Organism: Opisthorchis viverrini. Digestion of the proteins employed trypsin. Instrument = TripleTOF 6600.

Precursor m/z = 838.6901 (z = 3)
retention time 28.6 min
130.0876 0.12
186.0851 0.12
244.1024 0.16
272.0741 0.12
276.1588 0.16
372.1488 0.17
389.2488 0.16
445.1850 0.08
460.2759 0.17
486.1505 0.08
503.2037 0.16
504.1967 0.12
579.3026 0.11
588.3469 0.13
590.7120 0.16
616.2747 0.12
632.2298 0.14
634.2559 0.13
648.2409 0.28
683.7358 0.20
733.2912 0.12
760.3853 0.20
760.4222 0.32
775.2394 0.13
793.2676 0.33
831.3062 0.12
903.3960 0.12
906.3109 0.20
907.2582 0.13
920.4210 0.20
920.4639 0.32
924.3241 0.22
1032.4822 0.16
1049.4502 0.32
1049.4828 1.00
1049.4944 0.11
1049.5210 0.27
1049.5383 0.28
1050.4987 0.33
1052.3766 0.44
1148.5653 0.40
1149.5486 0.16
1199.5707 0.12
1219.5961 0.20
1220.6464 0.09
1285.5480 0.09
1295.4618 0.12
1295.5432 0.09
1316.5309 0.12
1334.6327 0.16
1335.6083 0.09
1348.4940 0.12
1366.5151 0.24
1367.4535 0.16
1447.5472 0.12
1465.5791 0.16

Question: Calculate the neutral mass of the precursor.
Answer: 2513.048 Da [(m/z − 1.00728) × 3].

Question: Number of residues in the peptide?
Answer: It has 22 residues.

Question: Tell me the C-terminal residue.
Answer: Lysine, i.e. K.

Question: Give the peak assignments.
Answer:
- y2, 276.1588
- y3, 389.2488
- y4, 460.2759
- y5, 588.3469
- y7, 760.4222
- y8, 920.4639
- y9, 1049.4944
- y10, 1148.5653
- y11, 1219.5961
- y12, 1334.6327
- b2, 186.0851
- b7, 793.2676
- b8, 924.3241
- b9, 1052.3766
- b11, 1295.4618
- b12, 1366.5151
- b13, 1465.5791
- y1-NH3, 130.0876
- y9-NH3, 1032.4822
- b8-H2O, 906.3109
- b12-H2O, 1348.4940
- b13-H2O, 1447.5472

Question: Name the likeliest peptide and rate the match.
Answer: NADM[+15.9949]SEEMQQDAVEC[+57.0215]ATQALEK
Certainty: 0.85
Alternative assignments: NADMSEEM[+15.9949]QQDAVEC[+57.0215]ATQALEK (0.10)